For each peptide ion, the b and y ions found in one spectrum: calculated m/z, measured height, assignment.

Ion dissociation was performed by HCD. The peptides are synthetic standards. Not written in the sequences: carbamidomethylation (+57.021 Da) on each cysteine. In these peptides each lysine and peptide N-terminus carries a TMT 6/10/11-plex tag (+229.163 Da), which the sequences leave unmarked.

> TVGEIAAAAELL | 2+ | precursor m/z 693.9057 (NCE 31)
132.1019 / 0.16 y1, 245.1860 / 0.68 y2, 430.2863 / 0.05 b2, 616.3503 / 0.37 b4, 729.4344 / 0.63 b5, 800.4716 / 1.00 b6, 871.5087 / 1.00 b7, 942.5458 / 0.90 b8, 1013.5829 / 0.47 b9, 1142.6255 / 0.95 b10

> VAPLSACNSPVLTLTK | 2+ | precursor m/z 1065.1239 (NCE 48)
329.2386 / 1.00 b1, 376.2757 / 0.28 y1, 400.2757 / 0.68 b2, 477.3234 / 0.19 y2, 497.3285 / 0.09 b3, 590.4075 / 0.11 y3, 610.4125 / 0.17 b4, 691.4551 / 0.09 y4, 697.4446 / 0.14 b5, 768.4817 / 0.08 b6,
804.5392 / 0.05 y5, 928.5123 / 0.03 b7, 1000.6604 / 0.04 y7, 1042.5553 / 0.03 b8

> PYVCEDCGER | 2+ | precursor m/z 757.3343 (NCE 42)
175.1190 / 0.61 y1, 304.1616 / 0.05 y2, 327.2230 / 0.03 b1, 361.1830 / 0.11 y3, 490.2863 / 0.40 b2, 521.2137 / 1.00 y4, 589.3547 / 0.27 b3, 636.2406 / 0.12 y5, 749.3854 / 0.09 b4, 765.2832 / 0.04 y6,
878.4280 / 0.04 b5, 925.3138 / 0.07 y7, 993.4549 / 0.13 b6, 1024.3822 / 0.05 y8, 1153.4856 / 0.02 b7, 1187.4456 / 0.03 y9, 1210.5070 / 0.01 b8

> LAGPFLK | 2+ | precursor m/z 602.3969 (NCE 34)
343.2543 / 0.96 b1, 376.2757 / 0.65 y1, 414.2914 / 0.59 b2, 471.3128 / 0.43 b3, 489.3598 / 0.26 y2, 715.4340 / 0.18 b5, 733.4810 / 0.48 y4, 790.5024 / 0.75 y5, 828.5181 / 0.25 b6, 861.5396 / 1.00 y6

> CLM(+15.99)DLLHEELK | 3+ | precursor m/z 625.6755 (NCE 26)
376.2757 / 0.31 y1, 442.7556 / 1.00 y5^2, 489.3598 / 0.31 y2, 499.2976 / 0.12 y6^2, 555.8397 / 0.42 y7^2, 564.7908 / 0.62 b7^2, 618.4024 / 0.54 y3, 629.3121 / 0.62 b8^2, 693.8334 / 0.46 b9^2, 747.4450 / 0.69 y4,
750.3754 / 0.19 b10^2, 765.3473 / 0.38 b4, 878.4313 / 0.23 b5, 884.5039 / 0.23 y5, 991.5154 / 0.54 b6

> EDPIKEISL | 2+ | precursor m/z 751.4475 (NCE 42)
219.1339 / 0.02 y2, 332.2180 / 0.01 y3, 359.2128 / 0.23 b1, 474.2397 / 1.00 b2, 521.3209 / 0.11 b5^2, 571.2925 / 0.07 b3, 572.3448 / 0.04 y8^2, 585.8422 / 0.28 b6^2, 642.3842 / 0.07 b7^2, 684.3766 / 0.09 b4,
685.9002 / 0.04 b8^2, 818.5185 / 0.09 y5, 931.6025 / 0.01 y6, 1028.6553 / 0.15 y7, 1143.6823 / 0.02 y8

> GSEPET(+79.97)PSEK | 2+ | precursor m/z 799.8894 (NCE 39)
287.1917 / 0.11 b1, 374.2237 / 0.21 b2, 376.2757 / 0.37 y1, 503.2663 / 0.78 b3, 505.3183 / 0.14 y2, 592.3503 / 0.07 y3, 600.3190 / 0.07 b4, 689.4031 / 1.00 y4, 729.3616 / 0.18 b5

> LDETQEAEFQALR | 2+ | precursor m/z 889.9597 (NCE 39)
175.1190 / 0.80 y1, 288.2030 / 0.09 y2, 343.2543 / 1.00 b1, 359.2401 / 0.11 y3, 458.2812 / 0.63 b2, 487.2987 / 0.08 y4, 587.3238 / 0.30 b3, 634.3671 / 0.26 y5, 688.3715 / 0.25 b4, 763.4097 / 0.06 y6,
816.4301 / 0.28 b5, 834.4468 / 0.20 y7, 945.4727 / 0.34 b6, 963.4894 / 0.08 y8, 1016.5098 / 0.21 b7, 1091.5480 / 0.04 y9, 1145.5524 / 0.24 b8, 1192.5957 / 0.13 y10, 1292.6207 / 0.05 b9, 1321.6383 / 0.18 y11,
1420.6793 / 0.04 b10, 1436.6652 / 0.09 y12, 1604.8005 / 0.03 b12

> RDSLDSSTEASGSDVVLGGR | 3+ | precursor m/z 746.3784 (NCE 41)
175.1190 / 0.17 y1, 193.6393 / 0.01 b1^2, 232.1404 / 0.04 y2, 251.1528 / 0.16 b2^2, 289.1619 / 0.18 y3, 294.6688 / 0.10 b3^2, 351.2108 / 0.03 b4^2, 386.2713 / 0.04 b1, 402.2459 / 0.26 y4, 408.7243 / 1.00 b5^2,
452.2403 / 0.12 b6^2, 495.7563 / 0.21 b7^2, 501.3144 / 0.33 y5, 546.2802 / 0.18 b8^2, 588.3303 / 0.04 b3, 600.3828 / 0.51 y6, 610.8015 / 0.43 b9^2, 646.3200 / 0.13 b10^2, 689.8360 / 0.04 b11^2, 701.4144 / 0.05 b4,
715.4097 / 0.14 y7, 802.4418 / 0.12 y8, 816.4413 / 0.21 b5, 819.3762 / 0.20 b14^2, 859.4632 / 0.26 y9, 903.4733 / 0.04 b6, 946.4952 / 0.39 y10, 990.5054 / 0.06 b7, 1017.5323 / 0.27 y11, 1146.5750 / 0.09 y12,
1220.5956 / 0.05 b9, 1247.6227 / 0.04 y13, 1334.6547 / 0.02 y14, 1421.6866 / 0.02 y15

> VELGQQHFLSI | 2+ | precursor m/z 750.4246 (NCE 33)
110.0706 / 0.31 Imm-H, 219.1339 / 0.04 y2, 329.2386 / 0.03 b1, 458.2812 / 0.05 b2, 511.2850 / 1.00 b7^2, 584.8193 / 0.61 b8^2, 616.3453 / 0.04 y5, 628.3867 / 0.04 b4, 641.3613 / 0.26 b9^2, 684.8773 / 0.10 b10^2,
756.4453 / 0.11 b5, 884.5039 / 0.32 b6, 1021.5628 / 0.04 b7

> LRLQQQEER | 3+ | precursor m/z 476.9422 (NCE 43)
175.1190 / 1.00 y1, 250.1813 / 0.24 b2^2, 304.1616 / 0.77 y2, 306.7234 / 0.04 b3^2, 343.2543 / 0.26 b1, 370.7527 / 0.16 b4^2, 433.2041 / 0.16 y3, 434.7820 / 0.22 b5^2, 498.8112 / 0.24 b6^2, 543.7861 / 0.02 y8^2,
561.2627 / 0.15 y4, 563.3325 / 0.14 b7^2, 612.4395 / 0.09 b3, 627.8538 / 0.07 b8^2, 689.3213 / 0.10 y5, 740.4980 / 0.02 b4, 817.3799 / 0.05 y6, 868.5566 / 0.02 b5, 930.4639 / 0.08 y7

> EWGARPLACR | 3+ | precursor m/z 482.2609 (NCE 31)
175.1190 / 0.31 y1, 308.6654 / 0.21 y5^2, 335.1496 / 0.03 y2, 359.2128 / 0.23 b1, 386.7160 / 0.03 y6^2, 406.1867 / 0.13 y3, 415.2296 / 0.69 b5^2, 422.2345 / 0.03 y7^2, 463.7559 / 0.02 b6^2, 519.2708 / 0.10 y4,
520.2980 / 0.16 b7^2, 543.7849 / 0.44 y9^2, 545.2921 / 0.15 b2, 555.8165 / 0.38 b8^2, 602.3136 / 0.29 b3, 616.3235 / 1.00 y5, 635.8318 / 0.27 b9^2, 673.3507 / 0.18 b4

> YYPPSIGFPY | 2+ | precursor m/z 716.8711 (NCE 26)
279.1339 / 0.98 y2, 426.2024 / 0.03 y3, 556.2969 / 0.13 b2, 653.3496 / 0.02 b3, 837.4344 / 0.13 b5, 950.5185 / 0.10 b6, 1007.5400 / 0.37 b7, 1154.6084 / 1.00 b8